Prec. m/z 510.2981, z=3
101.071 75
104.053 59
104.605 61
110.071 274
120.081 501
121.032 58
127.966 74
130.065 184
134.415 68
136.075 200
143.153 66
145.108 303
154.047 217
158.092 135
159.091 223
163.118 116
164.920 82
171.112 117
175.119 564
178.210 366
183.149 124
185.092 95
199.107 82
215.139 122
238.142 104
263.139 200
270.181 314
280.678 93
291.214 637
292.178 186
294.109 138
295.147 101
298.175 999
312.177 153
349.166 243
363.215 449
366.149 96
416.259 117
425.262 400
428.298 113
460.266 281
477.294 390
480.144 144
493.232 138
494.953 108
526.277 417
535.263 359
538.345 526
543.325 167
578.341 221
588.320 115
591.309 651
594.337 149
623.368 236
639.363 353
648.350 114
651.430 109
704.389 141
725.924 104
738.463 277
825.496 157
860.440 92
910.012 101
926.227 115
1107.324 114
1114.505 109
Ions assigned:
y(1): 175.119
y(2): 312.177
y(3): 425.262
y(4): 538.345
y(5): 651.430
y(6): 738.463
y(7): 825.496
b(2): 363.215
b(3): 460.266
b(4): 591.309
b(5): 704.389
y(1)-17: 158.092
b(7)-18: 860.440
imm(M): 104.053
imm(H): 110.071
imm(F): 120.081
cleaved tag: 145.108
Likeliest peptide: [iTRAQ4plex]-AFPMLSSLILHR
Certainty: 98%
Not ruled out: none close
PTMs: an iTRAQ 4-plex tag on the N-terminus; Calculated mass: 1527.8717 Da; Mass error: +0.5 ppm; Bonds covered: 10 of 11; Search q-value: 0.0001; From protein: Ras-responsive element-binding protein 1 (Rreb1, Q3UH06); Taxon: Mus musculus; Precursor neutral mass: 1527.872 Da

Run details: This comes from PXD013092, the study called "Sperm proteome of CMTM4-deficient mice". The specimen is from Mus musculus. Experimental condition: material: sperm; itraq mix: Cmtm4 knockout and wild type. Proteolysis: trypsin. The spectra were recorded on Q Exactive.